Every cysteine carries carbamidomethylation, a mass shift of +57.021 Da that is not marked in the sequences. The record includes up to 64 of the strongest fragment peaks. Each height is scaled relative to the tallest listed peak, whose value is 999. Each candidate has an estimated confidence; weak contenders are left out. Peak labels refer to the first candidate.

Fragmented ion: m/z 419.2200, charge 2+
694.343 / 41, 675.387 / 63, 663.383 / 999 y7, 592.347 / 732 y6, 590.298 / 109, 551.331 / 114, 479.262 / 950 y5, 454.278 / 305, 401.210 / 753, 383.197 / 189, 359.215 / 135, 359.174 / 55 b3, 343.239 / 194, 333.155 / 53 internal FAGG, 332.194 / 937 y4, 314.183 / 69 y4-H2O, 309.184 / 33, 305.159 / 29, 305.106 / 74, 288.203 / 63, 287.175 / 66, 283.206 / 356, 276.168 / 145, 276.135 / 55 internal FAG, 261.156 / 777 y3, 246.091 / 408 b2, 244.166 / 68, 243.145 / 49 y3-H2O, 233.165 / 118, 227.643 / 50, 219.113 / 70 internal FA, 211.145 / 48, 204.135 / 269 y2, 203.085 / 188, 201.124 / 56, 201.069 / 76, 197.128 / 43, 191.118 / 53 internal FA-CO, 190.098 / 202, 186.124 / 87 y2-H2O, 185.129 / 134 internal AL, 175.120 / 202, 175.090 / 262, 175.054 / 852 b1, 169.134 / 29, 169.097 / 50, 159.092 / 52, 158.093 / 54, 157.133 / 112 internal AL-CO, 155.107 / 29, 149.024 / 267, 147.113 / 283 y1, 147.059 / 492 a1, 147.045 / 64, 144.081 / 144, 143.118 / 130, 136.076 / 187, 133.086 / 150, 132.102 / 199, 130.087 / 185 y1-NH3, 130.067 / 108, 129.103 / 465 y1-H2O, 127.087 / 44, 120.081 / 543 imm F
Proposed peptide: [Carbamyl]-MALFAGGK
Estimated probability: 90%
Molecular formula: C37H60N10O10S; Monoisotopic mass: 836.4215 Da; Precursor mass error: +4.8 ppm; Intensity explained: 61%; Backbone bonds with an ion: 7 of 7; Source protein: Transmembrane emp24 domain-containing protein 4 (TMED4, Q7Z7H5); Neutral mass: 836.425 Da

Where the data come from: The sample is from Homo sapiens. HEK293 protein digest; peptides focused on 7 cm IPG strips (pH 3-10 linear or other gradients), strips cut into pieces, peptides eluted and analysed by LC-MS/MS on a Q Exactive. The proteins were cleaved with trypsin. The fragmentation method was HCD.